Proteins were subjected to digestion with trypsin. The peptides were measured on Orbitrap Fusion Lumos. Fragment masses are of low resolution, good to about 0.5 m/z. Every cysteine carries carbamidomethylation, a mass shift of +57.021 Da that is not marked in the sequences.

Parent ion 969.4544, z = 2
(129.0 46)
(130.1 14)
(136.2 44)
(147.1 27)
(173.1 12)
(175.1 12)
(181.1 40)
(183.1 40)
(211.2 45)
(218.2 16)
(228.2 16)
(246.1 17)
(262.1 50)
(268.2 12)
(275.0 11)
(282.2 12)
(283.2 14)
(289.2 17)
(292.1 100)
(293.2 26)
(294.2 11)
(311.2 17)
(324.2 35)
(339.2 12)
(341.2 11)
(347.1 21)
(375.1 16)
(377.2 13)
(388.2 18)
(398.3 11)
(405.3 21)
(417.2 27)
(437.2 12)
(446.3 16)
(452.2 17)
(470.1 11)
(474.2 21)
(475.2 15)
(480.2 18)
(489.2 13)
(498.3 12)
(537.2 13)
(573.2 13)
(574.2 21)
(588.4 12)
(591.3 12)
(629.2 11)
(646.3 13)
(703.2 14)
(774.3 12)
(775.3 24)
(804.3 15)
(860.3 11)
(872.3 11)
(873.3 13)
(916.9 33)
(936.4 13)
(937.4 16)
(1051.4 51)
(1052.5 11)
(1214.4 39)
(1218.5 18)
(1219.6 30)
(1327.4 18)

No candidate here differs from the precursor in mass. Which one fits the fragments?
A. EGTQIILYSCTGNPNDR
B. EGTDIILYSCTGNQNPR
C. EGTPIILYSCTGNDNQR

EGTPIILYSCTGNDNQR, labeled C. For the b and y ions, the match counts are 1 for A, 3 for B and 9 for C.

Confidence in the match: very strong, 99%
Matched peaks: 136.2 Y immonium, 175.1 y(1), 417.2 y(3), 470.1 a(5), 480.2 b(5)-H2O, 498.3 b(5), 629.2 y(5)-NH3, 646.3 y(5), 703.2 y(6), 804.3 y(7), 1051.4 y(9), 1052.5 y(9) isotope, 1214.4 y(10), 1327.4 y(11)